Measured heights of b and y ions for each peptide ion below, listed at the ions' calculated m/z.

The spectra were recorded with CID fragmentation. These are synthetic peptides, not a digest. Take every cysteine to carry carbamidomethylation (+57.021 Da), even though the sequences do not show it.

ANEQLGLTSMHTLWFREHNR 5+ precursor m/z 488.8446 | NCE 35
145.085	1	y2^2
175.119	2	y1
185.759	6	y4^3
186.087	6	b2
278.135	1	y4^2
289.162	2	y2
315.130	5	b3
356.186	2	y5^2
386.537	3	y8^3
420.220	5	y9^3
426.221	10	y3
429.720	20	y6^2
443.188	31	b4
465.906	7	y10^3
509.586	16	y11^3
522.760	12	y7^2
538.597	55	y12^3
556.273	52	b5
572.279	100	y13^3
579.302	4	y8^2
591.782	8	b11^2
609.974	63	y14^3
613.294	24	b6
628.981	26	y15^3
629.317	71	b16^3
629.826	71	y9^2
642.306	6	b12^2
698.355	3	y10^2
709.362	3	y17^3
711.365	1	y5
726.378	4	b7
752.376	2	y18^3
756.032	1	b19^3
827.426	1	b8
857.915	1	y13^2
858.433	1	y6
865.422	1	b15^2
1133.545	1	b19^2

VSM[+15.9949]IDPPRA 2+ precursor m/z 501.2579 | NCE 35
187.108	1	b2
220.634	1	y4^2
246.156	1	y2
278.148	1	y5^2
334.143	11	b3
343.209	2	y3
408.208	30	y7^2
440.262	100	y4
447.227	13	b4
451.724	12	y8^2
456.734	13	b8^2
555.289	27	y5
562.254	54	b5
659.307	1	b6
668.373	19	y6
756.360	1	b7
815.408	3	y7
902.440	1	y8
912.461	1	b8

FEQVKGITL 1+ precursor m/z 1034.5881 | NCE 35
346.234	1	y3
403.255	1	y4
405.177	20	b3
504.245	22	b4
531.350	17	y5
630.419	7	y6
632.340	7	b5
689.362	16	b6
758.477	5	y7
802.446	100	b7
887.520	1	y8
903.493	35	b8

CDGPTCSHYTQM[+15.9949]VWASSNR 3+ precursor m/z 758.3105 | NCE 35
232.117	1	y4^2
276.065	5	b2
289.162	1	y2
333.086	4	b3
360.675	4	y6^2
376.194	6	y3
410.209	3	y7^2
430.139	1	b4
458.158	1	b8^2
463.226	32	y4
483.727	2	y8^2
531.187	3	b5
534.263	54	y5
547.756	4	y9^2
590.213	4	b10^2
598.280	3	y10^2
654.243	6	b11^2
679.812	4	y11^2
691.217	2	b6
720.342	100	y6
727.760	31	b12^2
748.341	5	y12^2
777.294	35	b13^2
778.249	8	b7
791.857	10	y13^2
819.411	24	y7
870.334	28	b14^2
871.872	10	y14^2
905.853	23	b15^2
915.308	3	b8
922.396	3	y15^2
949.369	6	b16^2
966.446	11	y8
970.923	29	y16^2
992.885	2	b17^2
999.433	65	y17^2
1049.906	2	b18^2
1056.947	6	y18^2
1078.372	4	b9
1094.505	4	y9
1179.419	5	b10
1195.552	2	y10
1307.478	4	b11
1358.616	2	y11
1454.513	1	b12
1495.675	1	y12
1553.582	1	b13

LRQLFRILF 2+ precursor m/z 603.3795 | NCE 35
270.192	10	b2
279.170	8	y2
348.216	2	y5^2
392.254	3	y3
398.251	5	b3
407.756	41	b6^2
464.298	22	b7^2
511.335	23	b4
520.840	100	b8^2
546.837	26	y8^2
548.355	16	y4
658.404	12	b5
695.424	14	y5
808.508	10	y6
814.505	8	b6
927.589	4	b7
936.567	42	y7
1040.673	10	b8
1092.668	1	y8

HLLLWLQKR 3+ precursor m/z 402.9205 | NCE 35
126.079	1	b2^2
152.111	1	y2^2
175.119	39	y1
216.140	5	y3^2
239.163	7	b4^2
251.150	39	b2
272.682	28	y4^2
303.214	32	y2
332.202	19	b5^2
364.234	26	b3
365.722	48	y5^2
422.264	21	y6^2
431.272	100	y3
477.318	88	b4
478.806	94	y7^2
516.821	4	b8^2
535.348	59	y8^2
544.357	70	y4
663.398	51	b5
730.436	18	y5
776.482	6	b6
843.520	5	y6
904.540	1	b7
956.604	1	y7

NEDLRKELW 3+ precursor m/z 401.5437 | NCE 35
205.097	15	y1
244.093	15	b2
288.163	1	y4^2
314.656	1	b5^2
318.181	3	y2
359.120	17	b3
366.214	7	y5^2
378.704	8	b6^2
422.756	100	y6^2
443.225	1	b7^2
447.224	1	y3
472.204	1	b4
480.269	42	y7^2
499.767	11	b8^2
544.790	26	y8^2
575.319	1	y4
628.305	1	b5
756.400	1	b6
844.504	1	y6

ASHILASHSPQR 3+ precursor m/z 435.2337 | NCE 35
152.092	1	y2^2
159.076	3	b2
175.119	5	y1
200.619	3	y3^2
205.113	1	b4^2
244.135	3	y4^2
296.135	26	b3
297.174	3	b6^2
303.178	12	y2
312.664	17	y5^2
356.180	10	y6^2
391.699	16	y7^2
400.230	86	y3
409.219	52	b4
448.241	32	y8^2
452.735	43	b9^2
487.262	61	y4
501.262	1	b10^2
504.783	100	y9^2
522.303	9	b5
565.291	6	b11^2
573.312	33	y10^2
593.341	5	b6
616.828	4	y11^2
624.321	5	y5
680.373	9	b7
711.353	3	y6
782.390	3	y7
817.432	1	b8
895.474	3	y8
904.464	1	b9